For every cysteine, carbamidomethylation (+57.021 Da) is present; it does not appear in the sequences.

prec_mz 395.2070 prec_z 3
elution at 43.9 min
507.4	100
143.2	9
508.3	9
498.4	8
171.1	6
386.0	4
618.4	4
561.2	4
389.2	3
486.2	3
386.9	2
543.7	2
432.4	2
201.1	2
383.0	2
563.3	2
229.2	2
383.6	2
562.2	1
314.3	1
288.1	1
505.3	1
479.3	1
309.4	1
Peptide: GLGTHDSDLIR, probability 90%
Formula: C49H82N16O18
Monoisotopic mass: 1182.5993 Da
Bonds covered: 2 of 10
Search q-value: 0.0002
Measured neutral mass: 1182.599 Da
Residues whose order the peaks leave open: G1-L2, G3-D8, L9-R11
Peak annotations: y3²⁺ +LIR (201.1) | y9²⁺ (507.4) | b2 +GL (171.1) | a2 (143.2) | y4-H2O or y9-H2O²⁺ (498.4) | p-H2O³⁺ (389.2)

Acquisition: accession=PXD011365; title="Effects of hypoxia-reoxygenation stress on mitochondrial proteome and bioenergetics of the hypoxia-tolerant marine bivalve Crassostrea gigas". Derived from Magallana gigas. Conditions of this sample: material: gill mitochondria; extract: phosphoprotein-enriched mitochondrial proteins. Protein digestion was performed with trypsin. Frag. method: CID. The fragment scans are low resolution (about ±0.5 m/z).